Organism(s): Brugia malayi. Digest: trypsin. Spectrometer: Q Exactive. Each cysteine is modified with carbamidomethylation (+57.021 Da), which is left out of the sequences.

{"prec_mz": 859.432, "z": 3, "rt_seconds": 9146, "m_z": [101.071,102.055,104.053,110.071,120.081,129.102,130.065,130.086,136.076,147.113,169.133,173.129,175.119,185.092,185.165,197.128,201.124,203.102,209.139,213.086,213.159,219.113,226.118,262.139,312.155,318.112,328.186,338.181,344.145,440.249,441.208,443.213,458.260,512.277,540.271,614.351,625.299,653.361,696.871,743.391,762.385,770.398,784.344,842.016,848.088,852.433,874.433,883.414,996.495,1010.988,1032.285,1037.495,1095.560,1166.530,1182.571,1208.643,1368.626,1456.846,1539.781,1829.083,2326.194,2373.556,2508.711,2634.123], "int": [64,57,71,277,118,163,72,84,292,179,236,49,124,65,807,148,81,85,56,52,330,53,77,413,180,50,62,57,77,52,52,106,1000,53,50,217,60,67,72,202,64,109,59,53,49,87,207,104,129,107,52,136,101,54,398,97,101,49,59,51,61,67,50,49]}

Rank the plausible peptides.
VIDDLTTTHVLTTEYMEGVPVDK - 0.99

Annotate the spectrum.
y4 (458.260), a2 (185.165), y2 (262.139), y21++ (1182.571), b2 (213.159), imm. Y (136.076), imm. H (110.071), int VP-CO (169.133), y6 (614.351), y8 (874.433), y7 (743.391), int PVD (312.155), y1 (147.113), y1-H2O (129.102), int VP (197.128), y9 (1037.495), b9 (996.495), b14++ (770.398), y18++ (1010.988), b4 (443.213), y12 (1368.626), b10 (1095.560), b11 (1208.643), int TT (203.102), y1-NH3 (130.086), int IDD (344.145), b13-H2O++ (696.871), imm. M (104.053), int TT-H2O (185.092), b3 (328.186), b14 (1539.781), int THV (338.181), imm. E (102.055), y10 (1166.530), y4-H2O (440.249), int TTTH (441.208), int MEG (318.112)